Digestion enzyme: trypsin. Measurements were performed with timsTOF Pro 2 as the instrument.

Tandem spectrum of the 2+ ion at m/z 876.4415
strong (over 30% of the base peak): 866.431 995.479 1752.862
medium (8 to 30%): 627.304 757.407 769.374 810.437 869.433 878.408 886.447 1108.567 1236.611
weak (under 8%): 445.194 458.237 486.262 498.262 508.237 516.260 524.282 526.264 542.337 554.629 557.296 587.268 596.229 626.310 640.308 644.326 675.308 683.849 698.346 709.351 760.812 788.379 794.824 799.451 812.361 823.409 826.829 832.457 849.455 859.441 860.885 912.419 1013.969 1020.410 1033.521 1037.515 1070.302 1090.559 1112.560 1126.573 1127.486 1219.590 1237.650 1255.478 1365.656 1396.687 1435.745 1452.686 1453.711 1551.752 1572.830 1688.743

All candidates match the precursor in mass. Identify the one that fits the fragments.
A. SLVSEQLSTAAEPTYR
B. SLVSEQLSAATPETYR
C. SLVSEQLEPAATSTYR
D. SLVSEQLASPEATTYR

Best fit: C

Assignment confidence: very strong
What each peak is: b5-H2O 498.26, b5 516.26, y4 526.26, b6-H2O 626.31, y5 627.30, b6 644.33, y6 698.35, b7 757.41, y7 769.37, y8 866.43, b8-NH3 869.43, b8 886.45, y9 995.48, b10-NH3 1037.52, y10-H2O 1090.56, y10 1108.57, y11-NH3 1219.59, y11 1236.61, y12 1365.66, b14-H2O 1396.69, y13 1452.69, y14 1551.75